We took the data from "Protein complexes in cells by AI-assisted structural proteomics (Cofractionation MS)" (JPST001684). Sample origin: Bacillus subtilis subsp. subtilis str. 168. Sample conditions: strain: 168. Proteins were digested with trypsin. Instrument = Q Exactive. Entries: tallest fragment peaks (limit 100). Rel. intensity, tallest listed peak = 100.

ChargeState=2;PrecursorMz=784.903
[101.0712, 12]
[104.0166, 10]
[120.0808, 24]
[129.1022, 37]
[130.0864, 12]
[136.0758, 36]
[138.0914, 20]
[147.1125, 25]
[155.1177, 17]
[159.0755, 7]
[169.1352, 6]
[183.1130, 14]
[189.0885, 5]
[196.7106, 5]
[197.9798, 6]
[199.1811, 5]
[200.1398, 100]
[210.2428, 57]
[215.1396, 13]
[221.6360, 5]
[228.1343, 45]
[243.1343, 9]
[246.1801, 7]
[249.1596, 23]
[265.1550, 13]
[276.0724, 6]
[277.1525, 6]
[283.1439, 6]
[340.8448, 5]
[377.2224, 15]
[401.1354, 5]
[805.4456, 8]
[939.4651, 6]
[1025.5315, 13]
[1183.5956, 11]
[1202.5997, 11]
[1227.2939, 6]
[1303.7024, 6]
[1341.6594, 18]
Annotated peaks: 147.1125 (y1) | 246.1801 (y2) | 377.2224 (y3) | 805.4456 (y7) | 1025.5315 (y9) | 1183.5956 (y11) | 1341.6594 (y13) | 228.1343 (b2) | 129.1022 (y1-H2O) | 130.0864 (y1-NH3) | 200.1398 (a2) | 159.0755 (internal GT) | 215.1396 (internal LE-CO) | 243.1343 (internal LE) | 136.0758 (immonium Y)
Assignment: NLGTGTGYSVLEMVK (confidence 99%)
Molecular formula: C68H113N17O23S
Protein match: UDP-glucose 4-epimerase (galE, P55180)
Location: 259-273
Cleavage: one end was not made by the enzyme
Residues whose order the peaks leave open: N1-L2, G3-T4, G5-T6, G7-Y8, S9-E12